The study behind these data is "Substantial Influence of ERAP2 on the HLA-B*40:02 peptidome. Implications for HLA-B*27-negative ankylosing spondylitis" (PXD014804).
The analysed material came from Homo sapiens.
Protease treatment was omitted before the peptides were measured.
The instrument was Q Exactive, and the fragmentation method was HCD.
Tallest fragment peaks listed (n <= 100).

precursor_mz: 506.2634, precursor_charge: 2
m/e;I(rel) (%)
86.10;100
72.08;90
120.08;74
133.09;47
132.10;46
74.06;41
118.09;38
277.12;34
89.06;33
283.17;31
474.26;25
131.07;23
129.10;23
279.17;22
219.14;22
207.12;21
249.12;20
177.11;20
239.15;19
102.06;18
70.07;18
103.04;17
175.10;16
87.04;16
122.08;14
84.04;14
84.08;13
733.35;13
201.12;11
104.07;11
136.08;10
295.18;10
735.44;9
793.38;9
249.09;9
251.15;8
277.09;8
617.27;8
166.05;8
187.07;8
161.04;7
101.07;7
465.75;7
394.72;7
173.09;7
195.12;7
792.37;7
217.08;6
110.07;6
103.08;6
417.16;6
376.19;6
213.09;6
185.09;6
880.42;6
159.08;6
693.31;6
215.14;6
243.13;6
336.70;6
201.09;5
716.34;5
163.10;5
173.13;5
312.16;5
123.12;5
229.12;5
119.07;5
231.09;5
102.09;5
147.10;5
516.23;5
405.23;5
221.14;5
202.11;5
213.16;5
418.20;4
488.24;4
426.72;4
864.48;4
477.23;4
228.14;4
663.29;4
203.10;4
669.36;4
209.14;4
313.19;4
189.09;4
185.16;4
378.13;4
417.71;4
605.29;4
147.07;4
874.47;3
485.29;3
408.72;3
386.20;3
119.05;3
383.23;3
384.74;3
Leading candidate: M(ox)ETKVQFL
P(correct): 99%
Elemental formula: C45H74N10O14S | Calculated monoisotopic mass: 1010.5107 Da | Explained intensity: 41% | From protein: Chitinase-3-like protein 2 (CHI3L2, Q15782) | Protein positions: 342-349 | Taxon: Homo sapiens | Observed mass: 1010.512 Da | Residues whose order the peaks leave open: K4-V5
Fragment ions: 72.08 (immonium V) | 74.06 (immonium T) | 84.04 (immonium E-H2O) | 84.08 (immonium K-NH3) | 86.10 (immonium L/I) | 101.07 (immonium Q) | 102.06 (immonium E) | 120.08 (immonium F) | 132.10 (y1) | 213.09 (b2-CH4SO) | 249.09 (a2) | 277.09 (b2) | 279.17 (y2) | 378.13 (b3) | 474.26 (parent-CH4SO++) | 605.29 (b5) | 669.36 (b6-CH4SO) | 716.34 (b6-NH3) | 733.35 (b6) | 735.44 (y6) | 864.48 (y7) | 880.42 (b7)